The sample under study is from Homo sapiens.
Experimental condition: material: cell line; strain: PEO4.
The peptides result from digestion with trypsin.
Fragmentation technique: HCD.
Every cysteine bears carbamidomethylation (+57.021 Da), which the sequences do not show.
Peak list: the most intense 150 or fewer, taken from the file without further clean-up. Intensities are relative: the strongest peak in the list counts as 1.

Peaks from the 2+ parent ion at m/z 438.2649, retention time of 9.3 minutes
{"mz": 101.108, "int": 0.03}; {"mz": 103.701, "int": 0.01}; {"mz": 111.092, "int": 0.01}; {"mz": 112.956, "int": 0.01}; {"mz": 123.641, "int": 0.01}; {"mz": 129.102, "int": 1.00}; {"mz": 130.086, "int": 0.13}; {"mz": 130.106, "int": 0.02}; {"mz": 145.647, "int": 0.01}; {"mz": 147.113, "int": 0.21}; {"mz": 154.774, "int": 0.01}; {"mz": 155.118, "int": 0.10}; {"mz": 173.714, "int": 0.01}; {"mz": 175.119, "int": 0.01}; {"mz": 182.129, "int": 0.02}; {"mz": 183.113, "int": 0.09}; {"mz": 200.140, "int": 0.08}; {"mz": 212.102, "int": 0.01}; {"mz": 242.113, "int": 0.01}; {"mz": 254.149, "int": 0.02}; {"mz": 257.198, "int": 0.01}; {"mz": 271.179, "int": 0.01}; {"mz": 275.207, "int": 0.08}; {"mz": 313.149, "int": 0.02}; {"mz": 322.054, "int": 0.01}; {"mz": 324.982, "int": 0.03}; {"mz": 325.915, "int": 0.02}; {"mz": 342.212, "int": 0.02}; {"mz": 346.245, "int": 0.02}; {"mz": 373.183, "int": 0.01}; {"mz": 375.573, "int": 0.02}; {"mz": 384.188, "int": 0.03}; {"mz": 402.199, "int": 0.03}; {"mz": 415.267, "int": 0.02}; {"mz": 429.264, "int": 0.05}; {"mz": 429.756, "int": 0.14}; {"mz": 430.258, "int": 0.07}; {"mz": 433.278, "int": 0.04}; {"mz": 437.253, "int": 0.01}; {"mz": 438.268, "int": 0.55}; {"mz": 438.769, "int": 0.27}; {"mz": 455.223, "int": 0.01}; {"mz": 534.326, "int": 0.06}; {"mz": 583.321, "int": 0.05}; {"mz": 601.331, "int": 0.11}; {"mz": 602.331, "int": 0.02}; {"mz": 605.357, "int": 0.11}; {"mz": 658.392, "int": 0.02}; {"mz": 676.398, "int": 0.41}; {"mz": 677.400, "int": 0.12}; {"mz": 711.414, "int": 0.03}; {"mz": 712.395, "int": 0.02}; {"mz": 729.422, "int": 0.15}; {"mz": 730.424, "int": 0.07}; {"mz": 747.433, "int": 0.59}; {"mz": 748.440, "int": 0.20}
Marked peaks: y1 +K = 147.113; y2 +K = 275.207; y3 +A = 346.245; y4 +S = 433.278; y5 +T = 534.326; y6 +A = 605.357; y7 +A = 676.398; y8 +A = 747.433; b2 +KA = 200.140; b3 +A = 271.179; b4 +A = 342.212; b7 +TSA = 601.331; b8 +K = 729.422; y1-H2O = 129.102; y1-NH3 = 130.086; y2-H2O = 257.198; y4-H2O = 415.267; y7-H2O = 658.392; b2-H2O = 182.129; b2-NH3 = 183.113; b3-NH3 = 254.149; b7-H2O = 583.321; b8-H2O = 711.414; b8-NH3 = 712.395; a1 = 101.108; parent-H2O^2 = 429.264; parent-NH3^2 = 429.756; parent^2 = 438.268; y1-H2O iso1 = 130.106; parent-NH3^2 iso1 = 430.258; parent^2 iso1 = 438.769; b7 iso1 = 602.331; y7 iso1 = 677.400; b8 iso1 = 730.424; y8 iso1 = 748.440
Peptide call: KAAATSAKK (strong)
Formula: C37H70N12O12
Precursor mass error: -9.5 ppm
Cleavages seen: 8 of 8
Protein match: Nucleolin (NCL, P19338)
Organism: Homo sapiens
Precursor neutral mass: 874.515 Da
Residues the ladder does not order: none